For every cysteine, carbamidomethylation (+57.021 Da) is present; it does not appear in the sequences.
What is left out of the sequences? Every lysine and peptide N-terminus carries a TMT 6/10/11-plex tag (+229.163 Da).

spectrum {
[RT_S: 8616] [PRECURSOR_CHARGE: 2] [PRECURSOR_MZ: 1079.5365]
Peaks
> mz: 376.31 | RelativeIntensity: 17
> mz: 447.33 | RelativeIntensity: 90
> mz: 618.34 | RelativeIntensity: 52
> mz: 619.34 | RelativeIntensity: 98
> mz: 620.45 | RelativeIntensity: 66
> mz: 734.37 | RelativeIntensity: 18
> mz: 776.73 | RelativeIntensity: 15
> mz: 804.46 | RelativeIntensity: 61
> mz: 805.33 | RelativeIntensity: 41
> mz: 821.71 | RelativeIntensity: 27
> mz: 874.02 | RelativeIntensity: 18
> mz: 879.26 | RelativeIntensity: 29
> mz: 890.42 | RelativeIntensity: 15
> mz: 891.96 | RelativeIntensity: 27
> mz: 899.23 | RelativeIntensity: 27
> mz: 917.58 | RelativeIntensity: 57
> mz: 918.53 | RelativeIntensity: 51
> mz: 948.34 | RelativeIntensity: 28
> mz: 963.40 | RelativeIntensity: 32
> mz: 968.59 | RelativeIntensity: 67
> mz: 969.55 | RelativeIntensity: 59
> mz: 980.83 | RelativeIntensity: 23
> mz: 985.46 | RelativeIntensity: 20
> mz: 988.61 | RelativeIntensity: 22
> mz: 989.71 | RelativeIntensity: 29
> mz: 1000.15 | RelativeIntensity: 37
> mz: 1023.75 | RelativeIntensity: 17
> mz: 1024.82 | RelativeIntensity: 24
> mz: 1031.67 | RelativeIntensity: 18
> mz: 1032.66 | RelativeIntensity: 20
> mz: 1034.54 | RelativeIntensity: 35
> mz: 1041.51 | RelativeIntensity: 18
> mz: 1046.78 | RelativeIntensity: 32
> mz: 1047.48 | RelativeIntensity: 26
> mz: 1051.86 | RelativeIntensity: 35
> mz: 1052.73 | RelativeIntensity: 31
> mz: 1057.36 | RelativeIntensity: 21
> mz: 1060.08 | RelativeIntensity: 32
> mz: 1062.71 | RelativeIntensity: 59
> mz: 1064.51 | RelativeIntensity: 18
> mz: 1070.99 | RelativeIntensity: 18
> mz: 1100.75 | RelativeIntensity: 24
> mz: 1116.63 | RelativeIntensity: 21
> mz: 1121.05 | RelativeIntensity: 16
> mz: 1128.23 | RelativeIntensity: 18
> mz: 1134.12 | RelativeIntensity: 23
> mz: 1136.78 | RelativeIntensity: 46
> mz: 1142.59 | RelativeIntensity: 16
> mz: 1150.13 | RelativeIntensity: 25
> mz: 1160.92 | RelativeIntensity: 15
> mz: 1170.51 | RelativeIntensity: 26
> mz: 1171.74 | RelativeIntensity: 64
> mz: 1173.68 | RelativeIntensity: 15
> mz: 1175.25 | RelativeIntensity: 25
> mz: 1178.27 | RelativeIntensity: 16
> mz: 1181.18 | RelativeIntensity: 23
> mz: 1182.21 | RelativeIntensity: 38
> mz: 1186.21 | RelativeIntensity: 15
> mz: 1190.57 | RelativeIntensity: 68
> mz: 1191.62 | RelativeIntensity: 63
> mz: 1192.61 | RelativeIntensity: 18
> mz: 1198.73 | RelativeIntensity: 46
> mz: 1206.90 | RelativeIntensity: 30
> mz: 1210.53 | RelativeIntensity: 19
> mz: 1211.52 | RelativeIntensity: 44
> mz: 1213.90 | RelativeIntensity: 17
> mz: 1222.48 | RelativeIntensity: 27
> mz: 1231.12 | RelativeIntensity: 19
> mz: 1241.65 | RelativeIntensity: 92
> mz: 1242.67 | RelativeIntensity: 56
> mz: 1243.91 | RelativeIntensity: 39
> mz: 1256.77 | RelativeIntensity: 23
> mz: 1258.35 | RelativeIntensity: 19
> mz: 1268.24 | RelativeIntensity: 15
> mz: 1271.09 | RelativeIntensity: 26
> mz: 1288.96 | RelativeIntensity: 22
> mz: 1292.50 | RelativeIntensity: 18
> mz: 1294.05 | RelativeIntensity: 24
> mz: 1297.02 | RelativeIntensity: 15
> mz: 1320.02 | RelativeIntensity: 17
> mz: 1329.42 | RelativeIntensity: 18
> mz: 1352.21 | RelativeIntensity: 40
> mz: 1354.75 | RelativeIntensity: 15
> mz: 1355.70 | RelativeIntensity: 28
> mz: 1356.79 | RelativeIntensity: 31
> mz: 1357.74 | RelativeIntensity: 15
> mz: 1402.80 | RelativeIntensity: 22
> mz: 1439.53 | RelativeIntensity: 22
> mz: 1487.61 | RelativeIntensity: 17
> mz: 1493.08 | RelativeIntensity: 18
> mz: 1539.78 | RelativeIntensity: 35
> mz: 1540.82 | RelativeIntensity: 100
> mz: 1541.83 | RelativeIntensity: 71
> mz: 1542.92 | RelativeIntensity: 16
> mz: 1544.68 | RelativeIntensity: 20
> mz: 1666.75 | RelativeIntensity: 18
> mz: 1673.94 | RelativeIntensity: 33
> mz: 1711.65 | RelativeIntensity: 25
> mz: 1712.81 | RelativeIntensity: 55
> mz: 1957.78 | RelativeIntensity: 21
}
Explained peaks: y1 376.31, y2 447.33, b3 618.34, y4 619.34, y5 734.37, b4 804.46, b4 M+1 805.33, b5 917.58, y7 968.59, b6 988.61, y9 1170.51, b8 1190.57, b8 M+1 1191.62, y10 1241.65, y10 M+1 1242.67, y11 1354.75, b11 1539.78, y12 1540.82, y12 M+1 1541.83
Match: AWMWLASDFSDGDAK (0.99)
Chemical formula: C93[13C]8H146N20[15N]2O28S; Precursor error: -1.0 ppm; Residues the ladder does not order: A1-M3, S7-D8, F9-S10, G12-D13

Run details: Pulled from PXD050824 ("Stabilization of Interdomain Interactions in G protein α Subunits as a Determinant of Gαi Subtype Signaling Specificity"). The sample under study is from Homo sapiens. On-bead tryptic digestion of proximity-labeled proteins, TMT 11-plex labeling, high-pH reversed-phase fractionation into eight fractions; nanoLC C18 50 cm, Orbitrap Fusion with multinotch SPS-MS3 quantitation. The enzyme used for digestion was trypsin. Measured on Orbitrap Fusion (CID). Fragment m/z values are accurate only to about 0.5.